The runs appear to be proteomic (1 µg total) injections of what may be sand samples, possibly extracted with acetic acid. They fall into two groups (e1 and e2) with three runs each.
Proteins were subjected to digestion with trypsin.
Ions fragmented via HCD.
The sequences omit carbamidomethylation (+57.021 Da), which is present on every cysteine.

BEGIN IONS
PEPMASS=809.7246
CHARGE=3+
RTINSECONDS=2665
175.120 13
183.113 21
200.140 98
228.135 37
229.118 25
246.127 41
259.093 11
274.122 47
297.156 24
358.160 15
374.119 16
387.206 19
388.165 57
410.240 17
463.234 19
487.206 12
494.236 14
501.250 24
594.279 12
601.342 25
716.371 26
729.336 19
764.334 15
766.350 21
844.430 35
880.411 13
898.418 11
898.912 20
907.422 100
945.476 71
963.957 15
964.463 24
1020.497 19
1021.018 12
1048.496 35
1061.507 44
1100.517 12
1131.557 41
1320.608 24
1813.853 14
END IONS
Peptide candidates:
* NICLIPTSAHGTNPASAQMANMK (prob. 90%)
PTMs: only the fixed ones
Elemental formula: C100H167N31O33S3
Calculated mass: 2426.1505 Da
Intensity explained: 60%
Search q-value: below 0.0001
Annotated peaks: 463.234 y(4), 594.279 y(5), 880.411 y(8), 1048.496 y(10), 1320.608 y(13), 729.336 y(14)++, 1813.853 y(18), 907.422 y(18)++, 963.957 y(19)++, 1020.497 y(20)++, 1100.517 y(21)++, 228.135 b(2), 388.165 b(3), 501.250 b(4), 898.418 y(18)-H2O++, 898.912 y(18)-NH3++, 200.140 a(2), 246.127 int IC-CO, 274.122 int IC, 387.206 int ICL, 494.236 int PTSAH, 964.463 y(19)++ iso1